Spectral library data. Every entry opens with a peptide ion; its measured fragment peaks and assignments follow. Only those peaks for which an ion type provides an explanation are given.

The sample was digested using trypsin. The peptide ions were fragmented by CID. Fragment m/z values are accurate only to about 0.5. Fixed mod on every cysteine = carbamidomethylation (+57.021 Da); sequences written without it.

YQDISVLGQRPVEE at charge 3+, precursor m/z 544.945
259.0   90 y2-H2O+
277.0   133 y2+
410.3   398 b7++
438.8   373 b8++
464.2   248 y8++
473.1   445 y4+
474.1   67 y4+ isotope
502.8   94 b9++
572.0   132 b10-H2O++
580.9   972 b10++
629.3   191 y5+
679.0   650 b12++
688.3   125 b6-H2O+
706.4   384 b6+
707.3   116 b6+ isotope
743.3   999 b13++
757.4   220 y6+
758.3   62 y6+ isotope
814.5   364 y7+
815.4   133 y7+ isotope
819.4   94 b7+
How sure: 99%